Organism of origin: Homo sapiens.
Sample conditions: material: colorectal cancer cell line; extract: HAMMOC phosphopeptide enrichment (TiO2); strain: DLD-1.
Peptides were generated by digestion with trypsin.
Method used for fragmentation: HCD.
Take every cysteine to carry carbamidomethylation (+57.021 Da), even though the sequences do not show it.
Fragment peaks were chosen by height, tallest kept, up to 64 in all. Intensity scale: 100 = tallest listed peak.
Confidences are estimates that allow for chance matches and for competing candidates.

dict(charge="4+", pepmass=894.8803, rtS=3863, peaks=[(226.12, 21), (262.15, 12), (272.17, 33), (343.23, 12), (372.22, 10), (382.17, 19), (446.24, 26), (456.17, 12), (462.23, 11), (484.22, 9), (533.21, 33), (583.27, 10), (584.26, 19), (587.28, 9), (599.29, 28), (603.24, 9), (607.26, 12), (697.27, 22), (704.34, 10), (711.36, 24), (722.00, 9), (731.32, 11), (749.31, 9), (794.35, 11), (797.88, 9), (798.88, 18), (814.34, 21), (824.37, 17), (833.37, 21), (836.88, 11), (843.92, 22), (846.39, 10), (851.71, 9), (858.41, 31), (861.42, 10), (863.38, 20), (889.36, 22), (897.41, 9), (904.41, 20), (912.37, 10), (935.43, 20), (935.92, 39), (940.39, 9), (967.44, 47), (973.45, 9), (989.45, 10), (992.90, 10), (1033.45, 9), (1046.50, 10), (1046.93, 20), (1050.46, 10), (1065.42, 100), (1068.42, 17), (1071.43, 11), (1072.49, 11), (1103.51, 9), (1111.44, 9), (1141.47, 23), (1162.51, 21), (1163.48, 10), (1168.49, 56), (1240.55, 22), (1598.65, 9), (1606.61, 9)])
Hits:
#1 QEPEVNGGSGDAVPSGNEVSENMEEEAENQAESR via the M+1 peak | 0.85
Monoisotopic mass: 3574.4874 Da
Explained intensity: 20%
Backbone bonds with an ion: 10 of 33
Protein match: Nuclear autoantigenic sperm protein (NASP, P49321)
Organism: Homo sapiens
Residues whose order the peaks leave open: Q1-V5, N6-A12, P14-E24, N29-Q30, A31-E32, S33-R34
Peak labels: 1168.49 y21^2; 1141.47 b12; 1240.55 b13; 833.37 y7; 1162.51 y10; 904.41 y8; 262.15 y2; 462.23 y4; 704.34 y6; 583.27 b5; 1111.44 y20-17^2; 1033.45 y9